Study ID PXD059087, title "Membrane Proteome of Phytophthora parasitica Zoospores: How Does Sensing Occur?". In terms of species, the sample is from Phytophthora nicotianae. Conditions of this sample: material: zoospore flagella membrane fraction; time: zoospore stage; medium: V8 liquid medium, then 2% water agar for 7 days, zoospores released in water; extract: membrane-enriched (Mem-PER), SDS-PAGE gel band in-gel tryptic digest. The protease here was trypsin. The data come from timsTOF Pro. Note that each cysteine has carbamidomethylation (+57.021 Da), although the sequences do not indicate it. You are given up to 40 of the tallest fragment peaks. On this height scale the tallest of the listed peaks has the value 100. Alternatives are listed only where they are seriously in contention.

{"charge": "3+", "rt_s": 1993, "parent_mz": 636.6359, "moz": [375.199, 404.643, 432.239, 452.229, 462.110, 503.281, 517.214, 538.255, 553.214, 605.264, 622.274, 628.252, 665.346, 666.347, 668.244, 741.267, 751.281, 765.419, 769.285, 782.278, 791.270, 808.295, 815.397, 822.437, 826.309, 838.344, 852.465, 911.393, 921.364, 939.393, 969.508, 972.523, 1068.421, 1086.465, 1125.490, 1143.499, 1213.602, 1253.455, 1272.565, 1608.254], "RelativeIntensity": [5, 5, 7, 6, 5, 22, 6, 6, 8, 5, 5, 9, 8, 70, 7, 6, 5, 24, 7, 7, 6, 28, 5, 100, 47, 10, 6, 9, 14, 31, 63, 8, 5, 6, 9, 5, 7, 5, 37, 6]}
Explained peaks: 432.239 [y4] | 503.281 [y5] | 666.347 [y6] | 765.419 [y7] | 822.437 [y8] | 969.508 [y9] | 553.214 [b4] | 668.244 [b5] | 769.285 [b6] | 826.309 [b7] | 939.393 [b8] | 1086.465 [b9] | 1143.499 [b10] | 815.397 [y15-NH3^2] | 751.281 [b6-H2O] | 808.295 [b7-H2O] | 921.364 [b8-H2O] | 1125.490 [b10-H2O] | 911.393 [a8]
Proposed peptide: TCYQDTGLFGVYAVADK - 0.99
PTMs: only the fixed ones
Calculated monoisotopic mass: 1906.8771 Da
Intensity explained: 74%
Measured neutral mass: 1906.886 Da
Specificity: one end was not made by the enzyme